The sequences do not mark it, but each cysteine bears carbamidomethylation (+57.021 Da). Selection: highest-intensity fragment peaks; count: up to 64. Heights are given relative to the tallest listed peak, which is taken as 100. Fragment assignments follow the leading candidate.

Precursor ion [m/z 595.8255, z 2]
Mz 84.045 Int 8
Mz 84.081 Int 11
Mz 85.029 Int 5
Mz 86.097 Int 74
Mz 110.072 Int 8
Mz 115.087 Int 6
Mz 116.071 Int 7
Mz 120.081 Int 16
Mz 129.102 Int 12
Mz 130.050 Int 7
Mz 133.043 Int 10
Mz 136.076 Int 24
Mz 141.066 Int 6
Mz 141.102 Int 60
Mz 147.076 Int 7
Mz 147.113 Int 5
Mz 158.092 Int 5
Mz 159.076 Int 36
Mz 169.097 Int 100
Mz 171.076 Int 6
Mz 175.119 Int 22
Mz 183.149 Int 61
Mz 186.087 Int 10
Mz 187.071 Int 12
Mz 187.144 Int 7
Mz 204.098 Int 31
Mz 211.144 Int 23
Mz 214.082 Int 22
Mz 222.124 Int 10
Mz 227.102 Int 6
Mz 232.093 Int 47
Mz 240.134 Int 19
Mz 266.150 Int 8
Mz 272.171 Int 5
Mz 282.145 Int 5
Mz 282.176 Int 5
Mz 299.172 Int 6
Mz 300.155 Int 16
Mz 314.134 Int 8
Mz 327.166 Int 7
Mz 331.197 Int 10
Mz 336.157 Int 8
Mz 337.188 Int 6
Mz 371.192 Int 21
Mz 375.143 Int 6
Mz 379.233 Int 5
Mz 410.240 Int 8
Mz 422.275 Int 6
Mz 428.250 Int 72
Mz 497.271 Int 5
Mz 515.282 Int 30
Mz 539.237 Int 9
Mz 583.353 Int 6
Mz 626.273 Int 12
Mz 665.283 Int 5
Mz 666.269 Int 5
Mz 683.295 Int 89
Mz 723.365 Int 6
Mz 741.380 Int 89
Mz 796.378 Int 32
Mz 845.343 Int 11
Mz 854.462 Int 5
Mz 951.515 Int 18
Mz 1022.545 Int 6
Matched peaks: 84.045 [imm E-H2O] | 84.081 [imm K-NH3] | 86.097 [imm L/I] | 129.102 [y1-H2O] | 141.102 [a2] | 147.113 [y1] | 169.097 [b2] | 183.149 [int(PI-CO)] | 211.144 [int(PI)] | 222.124 [b3-H2O] | 227.102 [int(PE)] | 240.134 [b3] | 266.150 [int(PAP)] | 282.145 [int(SPP)] | 314.134 [int(PES)] | 331.197 [y3] | 337.188 [b4] | 371.192 [y7 2+] | 379.233 [int(PAPI)] | 410.240 [y4-H2O] | 428.250 [y4] | 497.271 [y5-H2O] | 515.282 [y5] | 723.365 [y7-H2O] | 741.380 [y7] | 854.462 [y8] | 951.515 [y9] | 1022.545 [y10]
Plausible peptides:
1) APAPIPESPPSK (confidence 0.99)
Mods: none; Molecular formula: C54H87N13O17; Calculated mass: 1189.6343 Da; Precursor error: +1.8 ppm; Explained intensity: 57%; Species: Homo sapiens

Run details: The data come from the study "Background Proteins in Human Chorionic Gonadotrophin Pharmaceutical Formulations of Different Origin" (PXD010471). Organism(s): Homo sapiens. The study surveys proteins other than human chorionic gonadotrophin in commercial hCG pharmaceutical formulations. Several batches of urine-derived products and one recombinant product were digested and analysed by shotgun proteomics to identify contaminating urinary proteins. Proteins were digested with trypsin. Acquisition: HCD on Q Exactive.